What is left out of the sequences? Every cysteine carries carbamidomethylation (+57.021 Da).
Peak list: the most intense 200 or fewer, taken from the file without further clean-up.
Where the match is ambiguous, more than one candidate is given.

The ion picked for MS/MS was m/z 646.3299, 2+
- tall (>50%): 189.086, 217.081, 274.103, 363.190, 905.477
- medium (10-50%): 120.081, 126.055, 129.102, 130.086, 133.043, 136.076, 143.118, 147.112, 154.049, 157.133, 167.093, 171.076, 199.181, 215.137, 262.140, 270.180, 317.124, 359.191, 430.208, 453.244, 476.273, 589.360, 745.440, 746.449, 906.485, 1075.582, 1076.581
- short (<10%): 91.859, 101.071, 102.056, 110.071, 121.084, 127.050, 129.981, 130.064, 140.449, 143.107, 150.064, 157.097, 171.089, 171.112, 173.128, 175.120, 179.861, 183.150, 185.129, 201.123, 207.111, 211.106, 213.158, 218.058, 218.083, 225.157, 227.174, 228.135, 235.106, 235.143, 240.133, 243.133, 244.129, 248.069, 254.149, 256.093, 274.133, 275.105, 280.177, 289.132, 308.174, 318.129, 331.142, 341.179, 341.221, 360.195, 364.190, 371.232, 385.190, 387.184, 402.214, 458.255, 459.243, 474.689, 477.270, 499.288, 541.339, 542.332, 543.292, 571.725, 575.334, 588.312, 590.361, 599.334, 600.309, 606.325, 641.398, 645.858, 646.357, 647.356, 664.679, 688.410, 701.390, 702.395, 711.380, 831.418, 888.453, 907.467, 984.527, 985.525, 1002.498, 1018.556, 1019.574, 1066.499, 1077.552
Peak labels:
  102.06 imm. E
  129.10 y(1)-H2O
  130.09 y(1)-NH3
  133.04 imm. C(cam)
  143.12 internal-GI-CO
  147.11 y(1)
  157.10 internal-GV
  171.11 internal-GI
  189.09 a(2)
  199.18 internal-LI-CO
  213.16 internal-VL
  215.14 internal-IT
  217.08 b(2)
  218.06 internal-CG
  218.08 b(2) M+1
  227.17 internal-LI
  244.13 y(2)-H2O
  256.09 b(3)-H2O
  262.14 y(2)
  270.18 internal-GVL
  274.10 b(3)
  275.11 b(3) M+1
  331.14 internal-GIC
  359.19 a(4)
  360.20 a(4) M+1
  363.19 y(3)
  364.19 y(3) M+1
  387.18 b(4)
  453.24 y(8)²⁺
  458.26 y(4)-H2O
  459.24 y(4)-NH3
  476.27 y(4)
  589.36 y(5)
  590.36 y(5) M+1
  688.41 y(6)
  745.44 y(7)
  746.45 y(7) M+1
  888.45 y(8)-NH3
  905.48 y(8)
  906.49 y(8) M+1
  1018.56 y(9)
  1075.58 y(10)
  1076.58 y(10) M+1
Best hit: SEGICGVLITDK (confidence 0.99)
Modifications: only the fixed ones; Calculated mass: 1290.6490 Da; Explained intensity: 71%; Bonds covered: 10 of 11; Source protein: Synaptobrevin homolog YKT6 (YKT6, P36015); Residues: 72-83; Organism: Saccharomyces cerevisiae; Observed mass: 1290.645 Da; Residues the ladder does not order: S1-E2

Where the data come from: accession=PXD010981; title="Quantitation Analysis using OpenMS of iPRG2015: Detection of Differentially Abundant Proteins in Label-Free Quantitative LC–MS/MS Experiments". Derived from Saccharomyces cerevisiae. Digestion was done with trypsin. Acquired on Q Exactive with HCD.